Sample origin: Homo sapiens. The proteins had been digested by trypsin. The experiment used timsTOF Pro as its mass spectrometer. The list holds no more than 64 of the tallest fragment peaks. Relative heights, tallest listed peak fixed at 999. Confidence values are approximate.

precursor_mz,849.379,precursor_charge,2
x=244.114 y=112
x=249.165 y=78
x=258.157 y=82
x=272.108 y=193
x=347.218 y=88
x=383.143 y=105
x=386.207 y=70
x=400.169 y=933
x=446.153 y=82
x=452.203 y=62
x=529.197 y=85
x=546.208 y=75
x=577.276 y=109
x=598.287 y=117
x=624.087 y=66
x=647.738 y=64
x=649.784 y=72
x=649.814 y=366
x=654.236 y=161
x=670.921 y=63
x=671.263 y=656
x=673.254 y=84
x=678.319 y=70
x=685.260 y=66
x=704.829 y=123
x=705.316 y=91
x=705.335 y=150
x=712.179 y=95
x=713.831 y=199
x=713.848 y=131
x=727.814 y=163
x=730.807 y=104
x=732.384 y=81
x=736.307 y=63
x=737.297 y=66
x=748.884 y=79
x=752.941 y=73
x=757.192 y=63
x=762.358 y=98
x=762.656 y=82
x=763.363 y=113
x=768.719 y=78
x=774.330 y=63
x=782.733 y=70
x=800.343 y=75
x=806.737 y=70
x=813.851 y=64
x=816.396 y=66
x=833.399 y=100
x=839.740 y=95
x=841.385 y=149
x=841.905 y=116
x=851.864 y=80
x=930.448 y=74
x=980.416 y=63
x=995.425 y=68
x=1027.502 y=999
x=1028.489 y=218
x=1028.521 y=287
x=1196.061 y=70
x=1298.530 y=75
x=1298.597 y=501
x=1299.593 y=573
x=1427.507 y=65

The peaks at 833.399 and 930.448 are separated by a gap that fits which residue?
The spacing of 97.049 matches proline (P), whose residue mass is 97.053.

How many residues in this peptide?
A total of 13 residues.

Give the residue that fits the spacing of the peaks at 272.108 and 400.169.
A gap of 128.061 fits glutamine (Q), residue mass 128.059.

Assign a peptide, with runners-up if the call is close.
C[+71.0371]PQPC[+71.0371]PPQQC[+71.0371]QQK, probability 99%

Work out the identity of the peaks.
a2 at 244.114, b2 at 272.108, b3-NH3 at 383.143, y3-NH3 at 386.207, b3 at 400.169, y4 at 577.276, y10^2 at 649.814, b5-NH3 at 654.236, b5 at 671.263, y11-NH3^2 at 705.316, y5 at 705.335, y11^2 at 713.831, y12^2 at 762.358, y6 at 833.399, y7 at 930.448, y8 at 1027.502, y10 at 1298.597, y10 13C at 1299.593

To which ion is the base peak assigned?
The peak at m/z 1027.502 is the ion y8, which here means the last 8 residues (PPQQCQQK), charge 1+.

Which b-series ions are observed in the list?
b2, b3 and b5.

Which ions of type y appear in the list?
y4, y5, y6, y7, y8, y10, y11 and y12.

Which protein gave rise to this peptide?
Small proline-rich protein 2A (SPRR2A, P35326), residues 41 to 53 (other genes whose proteins hold it: 3).